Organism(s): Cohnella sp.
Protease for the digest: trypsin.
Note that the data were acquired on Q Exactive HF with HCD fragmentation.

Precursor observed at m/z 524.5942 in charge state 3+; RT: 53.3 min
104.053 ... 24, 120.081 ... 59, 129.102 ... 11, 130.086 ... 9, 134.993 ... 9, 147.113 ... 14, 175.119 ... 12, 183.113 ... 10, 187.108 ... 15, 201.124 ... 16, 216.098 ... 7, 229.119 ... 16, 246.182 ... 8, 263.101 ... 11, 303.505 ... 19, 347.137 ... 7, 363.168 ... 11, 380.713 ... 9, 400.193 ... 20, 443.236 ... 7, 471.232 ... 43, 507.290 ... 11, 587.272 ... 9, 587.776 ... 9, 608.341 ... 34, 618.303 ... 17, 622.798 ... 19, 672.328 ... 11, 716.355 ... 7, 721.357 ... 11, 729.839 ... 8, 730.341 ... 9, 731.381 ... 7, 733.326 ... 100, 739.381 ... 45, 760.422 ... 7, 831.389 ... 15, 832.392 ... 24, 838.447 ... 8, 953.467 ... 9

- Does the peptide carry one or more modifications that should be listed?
  No modification to report.

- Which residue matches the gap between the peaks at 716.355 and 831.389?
  The spacing of 115.034 matches aspartate (D), whose residue mass is 115.027.

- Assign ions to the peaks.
    175.119 y1
  716.355 y5
  831.389 y6
  587.272 y9 2+
  622.798 y10 2+
  672.328 y11 2+
  729.839 y12 2+
  229.119 b2
  201.124 a2
  120.081 imm. F
  587.776 y9 2+ 13C
  730.341 y12 2+ 13C

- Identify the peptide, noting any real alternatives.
  LDVANEVDHAFWR (0.99)

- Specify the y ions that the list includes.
  y1, y5, y6, y9, y10, y11 and y12.

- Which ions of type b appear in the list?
  b2.

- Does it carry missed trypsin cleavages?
  No missed cleavages.